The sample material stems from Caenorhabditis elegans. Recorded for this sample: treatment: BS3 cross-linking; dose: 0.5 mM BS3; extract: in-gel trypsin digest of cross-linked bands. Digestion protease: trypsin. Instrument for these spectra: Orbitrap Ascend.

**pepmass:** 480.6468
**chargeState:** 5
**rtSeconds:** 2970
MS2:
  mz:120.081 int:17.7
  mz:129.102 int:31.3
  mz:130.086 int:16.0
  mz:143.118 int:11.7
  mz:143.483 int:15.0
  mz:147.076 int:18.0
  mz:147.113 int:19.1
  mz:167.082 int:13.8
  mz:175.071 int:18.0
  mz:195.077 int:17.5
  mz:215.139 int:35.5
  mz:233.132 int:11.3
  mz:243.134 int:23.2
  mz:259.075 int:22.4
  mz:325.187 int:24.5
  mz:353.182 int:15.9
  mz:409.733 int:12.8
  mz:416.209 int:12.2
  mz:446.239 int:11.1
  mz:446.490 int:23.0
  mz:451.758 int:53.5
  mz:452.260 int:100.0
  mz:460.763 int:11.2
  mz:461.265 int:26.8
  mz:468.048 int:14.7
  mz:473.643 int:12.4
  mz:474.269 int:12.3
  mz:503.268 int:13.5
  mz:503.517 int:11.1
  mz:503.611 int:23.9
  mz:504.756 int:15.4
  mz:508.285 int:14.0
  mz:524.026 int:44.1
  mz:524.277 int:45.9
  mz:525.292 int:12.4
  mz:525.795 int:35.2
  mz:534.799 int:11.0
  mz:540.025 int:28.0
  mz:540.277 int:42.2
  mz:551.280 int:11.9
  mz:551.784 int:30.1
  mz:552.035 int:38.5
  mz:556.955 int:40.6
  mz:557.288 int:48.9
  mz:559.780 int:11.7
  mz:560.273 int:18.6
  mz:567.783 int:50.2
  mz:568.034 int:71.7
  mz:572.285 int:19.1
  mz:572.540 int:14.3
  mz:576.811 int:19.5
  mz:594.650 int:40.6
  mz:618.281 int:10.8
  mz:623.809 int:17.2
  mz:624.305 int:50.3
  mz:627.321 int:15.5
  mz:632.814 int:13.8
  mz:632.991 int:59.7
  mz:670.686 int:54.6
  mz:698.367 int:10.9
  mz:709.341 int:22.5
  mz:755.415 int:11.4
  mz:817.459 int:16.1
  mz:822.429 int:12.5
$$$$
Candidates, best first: {"IEM[+15.9949]LDLC[+57.0215]LKDHEVNIRDAAK": "99%"}
Modified residues: oxidation on M3 and carbamidomethylation on C7
Chemical formula: C101H171N29O34S2
Calculated mass: 2398.1985 Da
Mass error: -0.4 ppm
Backbone bonds with an ion: 10 of 19
Matched peaks: 129.102 -> y1-H2O | 130.086 -> y1-NH3 | 147.113 -> y1 | 215.139 -> a2 | 243.134 -> b2 | 503.611 -> y13+++ | 508.285 -> y9++ | 556.955 -> y14+++ | 557.288 -> y14+++ isotope | 576.811 -> y10++ | 594.650 -> y15+++ | 618.281 -> b5 | 624.305 -> b10++ | 632.991 -> y16+++ | 670.686 -> y17+++ | 698.367 -> y12++